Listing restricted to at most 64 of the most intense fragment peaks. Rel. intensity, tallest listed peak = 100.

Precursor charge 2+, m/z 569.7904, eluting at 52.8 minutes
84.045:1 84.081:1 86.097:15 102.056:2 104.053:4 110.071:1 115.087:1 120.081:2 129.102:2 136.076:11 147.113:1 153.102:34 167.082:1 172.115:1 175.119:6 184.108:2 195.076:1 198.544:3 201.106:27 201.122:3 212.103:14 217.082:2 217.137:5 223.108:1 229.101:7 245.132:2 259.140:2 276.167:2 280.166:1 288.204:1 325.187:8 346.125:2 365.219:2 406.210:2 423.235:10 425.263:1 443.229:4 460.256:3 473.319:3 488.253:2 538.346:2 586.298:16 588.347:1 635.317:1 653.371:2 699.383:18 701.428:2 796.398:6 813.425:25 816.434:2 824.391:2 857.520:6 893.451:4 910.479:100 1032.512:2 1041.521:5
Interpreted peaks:
175.119: y1 +R
276.167: y2 +T
423.235: y3 +F
586.298: y4 +Y
699.383: y5 +L
813.425: y6 +N
910.479: y7 +P
1041.521: y8 +M
229.101: b2 +PM
259.140: y2-17
406.210: y3-17
796.398: y6-17
893.451: y7-17
201.106: a2
184.108: int(PN-28)
212.103: int(PN)
325.187: int(PNL)
488.253: int(PNLY)
635.317: int(PNLYF)
86.097: immonium L/I
104.053: immonium M
120.081: immonium F
136.076: immonium Y
Call: PMPNLYFTR
Estimated confidence: 99%
Modifications: none
Molecular formula: C53H79N13O13S
Calculated monoisotopic mass: 1137.5641 Da
Explained intensity: 75%
Bonds covered: 8 of 8
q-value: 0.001
Termini: one end was not made by the enzyme

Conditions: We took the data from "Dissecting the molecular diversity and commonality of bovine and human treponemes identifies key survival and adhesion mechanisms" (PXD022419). Recorded for this sample: organism: Treponema phagedenis; material: cell pellet. Digested with trypsin. Tandem mass spectra were obtained on Q Exactive.